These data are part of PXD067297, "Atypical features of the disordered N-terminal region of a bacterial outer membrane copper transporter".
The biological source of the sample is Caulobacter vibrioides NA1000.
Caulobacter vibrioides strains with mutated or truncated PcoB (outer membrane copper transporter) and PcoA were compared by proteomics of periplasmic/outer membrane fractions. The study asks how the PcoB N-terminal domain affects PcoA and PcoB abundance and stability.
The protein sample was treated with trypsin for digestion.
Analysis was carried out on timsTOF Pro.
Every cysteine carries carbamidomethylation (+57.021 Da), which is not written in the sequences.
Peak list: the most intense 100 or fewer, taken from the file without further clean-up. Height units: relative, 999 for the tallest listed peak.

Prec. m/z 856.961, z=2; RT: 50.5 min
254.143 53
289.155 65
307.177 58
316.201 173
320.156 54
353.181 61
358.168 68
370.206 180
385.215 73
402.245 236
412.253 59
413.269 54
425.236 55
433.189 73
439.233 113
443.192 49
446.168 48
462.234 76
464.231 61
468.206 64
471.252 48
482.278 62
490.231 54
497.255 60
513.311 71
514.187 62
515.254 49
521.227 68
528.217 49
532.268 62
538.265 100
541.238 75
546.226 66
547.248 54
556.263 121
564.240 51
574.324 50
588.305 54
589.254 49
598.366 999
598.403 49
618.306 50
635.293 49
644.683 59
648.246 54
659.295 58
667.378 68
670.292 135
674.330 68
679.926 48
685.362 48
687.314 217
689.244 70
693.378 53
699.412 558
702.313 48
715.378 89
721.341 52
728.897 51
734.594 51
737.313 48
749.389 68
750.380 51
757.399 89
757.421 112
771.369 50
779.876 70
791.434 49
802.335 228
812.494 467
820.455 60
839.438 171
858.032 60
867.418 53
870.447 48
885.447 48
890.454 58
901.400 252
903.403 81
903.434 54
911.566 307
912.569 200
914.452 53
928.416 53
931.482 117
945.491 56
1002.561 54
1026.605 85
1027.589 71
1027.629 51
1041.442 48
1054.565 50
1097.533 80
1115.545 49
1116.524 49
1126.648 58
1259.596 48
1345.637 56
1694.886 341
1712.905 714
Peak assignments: 353.181 -> b4-NH3, 370.206 -> b4, 385.215 -> y3-NH3, 402.245 -> y3, 538.265 -> b6-H2O, 556.263 -> b6, 598.366 -> y5, 670.292 -> b7-NH3, 687.314 -> b7, 699.412 -> y6, 728.897 -> y13²⁺, 757.399 -> y14²⁺, 802.335 -> b8, 812.494 -> y7, 901.400 -> b9, 911.566 -> y8, 912.569 -> y8+i, 1026.605 -> y9, 1097.533 -> b11-H2O, 1115.545 -> b11, 1712.905 -> precursor
Proposed sequence: AQGLADMDVLTPVLNR
Confidence: highly likely, 90%
Also possible: nothing close
Modifications: none
Chemical formula: C73H125N21O24S
Monoisotopic mass: 1711.8927 Da
Matched intensity: 50%
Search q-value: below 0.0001
Protein match: diguanylate cyclase (dgcA, A0A0H3CCZ8)
Position in protein: 79-94
Peptide ends: one end was not made by the enzyme